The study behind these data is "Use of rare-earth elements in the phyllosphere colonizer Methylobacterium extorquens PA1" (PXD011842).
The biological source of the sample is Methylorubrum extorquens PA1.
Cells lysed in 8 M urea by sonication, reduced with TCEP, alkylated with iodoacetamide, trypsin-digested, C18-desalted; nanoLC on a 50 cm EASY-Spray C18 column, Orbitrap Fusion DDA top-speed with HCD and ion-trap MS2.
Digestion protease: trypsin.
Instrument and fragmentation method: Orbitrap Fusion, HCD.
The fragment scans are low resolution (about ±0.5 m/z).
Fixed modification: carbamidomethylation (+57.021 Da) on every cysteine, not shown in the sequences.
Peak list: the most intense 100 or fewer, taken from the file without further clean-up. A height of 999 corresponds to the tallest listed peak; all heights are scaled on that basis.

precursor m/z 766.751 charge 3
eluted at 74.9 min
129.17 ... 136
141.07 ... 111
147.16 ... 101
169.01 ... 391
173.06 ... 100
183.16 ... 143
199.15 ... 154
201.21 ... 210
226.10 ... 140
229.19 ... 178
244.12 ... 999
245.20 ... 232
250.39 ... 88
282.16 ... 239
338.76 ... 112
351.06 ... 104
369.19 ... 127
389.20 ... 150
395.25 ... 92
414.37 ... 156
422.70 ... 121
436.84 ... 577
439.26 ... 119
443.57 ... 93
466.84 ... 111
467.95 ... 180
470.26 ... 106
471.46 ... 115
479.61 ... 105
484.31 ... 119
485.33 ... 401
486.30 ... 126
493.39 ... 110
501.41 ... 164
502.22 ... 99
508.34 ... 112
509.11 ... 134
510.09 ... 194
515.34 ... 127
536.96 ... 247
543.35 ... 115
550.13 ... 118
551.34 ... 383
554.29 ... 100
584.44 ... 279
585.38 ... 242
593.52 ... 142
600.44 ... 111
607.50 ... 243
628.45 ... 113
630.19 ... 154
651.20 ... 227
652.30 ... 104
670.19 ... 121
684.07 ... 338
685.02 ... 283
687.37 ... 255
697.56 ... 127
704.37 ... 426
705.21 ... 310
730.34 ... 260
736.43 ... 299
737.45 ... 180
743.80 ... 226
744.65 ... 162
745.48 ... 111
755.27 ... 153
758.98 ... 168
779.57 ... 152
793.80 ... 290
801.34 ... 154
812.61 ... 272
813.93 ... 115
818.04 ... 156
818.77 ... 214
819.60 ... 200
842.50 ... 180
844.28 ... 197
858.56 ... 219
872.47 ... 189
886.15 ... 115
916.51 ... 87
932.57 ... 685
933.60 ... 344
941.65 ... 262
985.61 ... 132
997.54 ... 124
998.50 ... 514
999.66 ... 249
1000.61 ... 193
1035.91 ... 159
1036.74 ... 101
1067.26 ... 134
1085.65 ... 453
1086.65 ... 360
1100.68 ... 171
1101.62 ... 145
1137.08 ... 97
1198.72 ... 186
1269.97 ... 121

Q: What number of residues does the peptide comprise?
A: 23 residues long.

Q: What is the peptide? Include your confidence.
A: {"LDPTTHAPVPALSGEDLVAAVPK": "99%"}

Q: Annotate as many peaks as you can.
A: {"129.17": "y1-H2O", "147.16": "y1", "201.21": "a2", "229.19": "b2", "244.12": "y2", "414.37": "y4", "466.84": "b9^2+", "471.46": "y9^2+", "485.33": "y5", "486.30": "y5 isotope", "515.34": "b10^2+", "543.35": "y11^2+", "584.44": "y6", "607.50": "b12^2+", "651.20": "b13^2+", "684.07": "y14^2+", "697.56": "y7", "736.43": "b7", "737.45": "b7 isotope", "812.61": "y8", "886.15": "y18^2+", "932.57": "b9", "933.60": "b9 isotope", "941.65": "y9", "998.50": "y10", "999.66": "y10 isotope", "1035.91": "y21^2+", "1085.65": "y11", "1086.65": "y11 isotope", "1100.68": "b11", "1101.62": "b11 isotope", "1198.72": "y12"}

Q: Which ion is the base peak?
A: That's y2 at m/z 244.12, in other words the last 2 residues (PK), charge 1+.

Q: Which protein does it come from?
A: Asparaginase (KEC54_24210, A0AAX3WD34), residues 44 to 66 (other genes whose proteins hold it: 2).

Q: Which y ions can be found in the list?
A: y1, y2, y4, y5, y6, y7, y8, y9, y10, y11, y12, y14, y18 and y21.